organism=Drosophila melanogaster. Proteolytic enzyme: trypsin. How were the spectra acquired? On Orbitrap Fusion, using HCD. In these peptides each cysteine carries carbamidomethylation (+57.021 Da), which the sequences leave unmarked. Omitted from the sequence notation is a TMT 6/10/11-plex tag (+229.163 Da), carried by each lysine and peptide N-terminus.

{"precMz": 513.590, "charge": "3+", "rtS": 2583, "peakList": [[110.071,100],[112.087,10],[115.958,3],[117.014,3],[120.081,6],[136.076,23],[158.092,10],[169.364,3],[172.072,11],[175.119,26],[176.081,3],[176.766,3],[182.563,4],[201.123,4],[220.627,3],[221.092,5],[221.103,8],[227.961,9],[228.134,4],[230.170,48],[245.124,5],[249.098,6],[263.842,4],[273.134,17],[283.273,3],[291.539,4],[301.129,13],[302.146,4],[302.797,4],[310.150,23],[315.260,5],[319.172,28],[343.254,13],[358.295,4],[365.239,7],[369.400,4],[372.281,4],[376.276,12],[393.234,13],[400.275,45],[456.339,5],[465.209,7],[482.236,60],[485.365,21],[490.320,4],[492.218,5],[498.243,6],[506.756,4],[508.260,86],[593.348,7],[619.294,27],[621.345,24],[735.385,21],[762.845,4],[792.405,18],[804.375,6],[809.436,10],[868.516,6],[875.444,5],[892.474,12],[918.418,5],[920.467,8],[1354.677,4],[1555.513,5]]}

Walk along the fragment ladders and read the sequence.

Precursor m/z 513.590, charge 3+, neutral mass 1537.748 Da.

Reading the y ions from the C-terminus, with water plus a proton (19.018) as the start:
y1 175.119: +156.101 = R
y3 319.172: +144.053 = a gap that may be G + S (this step gives no order)
y4 482.236: +163.064 = Y
y5 619.294: +137.058 = H
y7 804.375: +185.081 = a gap that may be A + N, or G + Q (this step gives no order)
y8 918.418: +114.043 = N
Going from the last y ion to the whole peptide (MH+): 620.34 = a gap that this step does not resolve

The b ladder begins at 1.007 (a proton) and is read from the N-terminus:
b1 393.234: +392.227 = Y with the terminal +229.16
b2 508.260: +115.026 = D
b3 621.345: +113.085 = L/I
b4 735.385: +114.040 = N
b5 792.405: +57.020 = G
b6 920.467: +128.062 = Q

What the steps support is YDLNGQHY[gap 144.053]R; they leave the rest open. Mass does not tell L from I, so L stands for either.

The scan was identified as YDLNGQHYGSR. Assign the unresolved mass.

GS accounts for the 144.053 gap (calc. 144.053).
Peptide mass: 1537.748 Da (calculated).

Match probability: 0.99
Assigned peaks:
  110.071 immonium H
  508.260 b2
  482.236 y4
  230.170 tag ion
  319.172 y3
  619.294 y5
  175.119 y1
  621.345 b3
  310.150 y5^2
  136.076 immonium Y
  735.385 b4
  792.405 b5
  273.134 internal HY-CO
  301.129 internal HY
  393.234 b1
  892.474 a6
  172.072 internal NG
  112.087 immonium R-NH3
  158.092 y1-NH3
  920.467 b6
  593.348 a3
  365.239 a1
  465.209 y4-NH3
  804.375 y7
  918.418 y8
  245.124 y2-NH3
  221.092 internal YG
  228.134 internal LN
  302.146 y3-NH3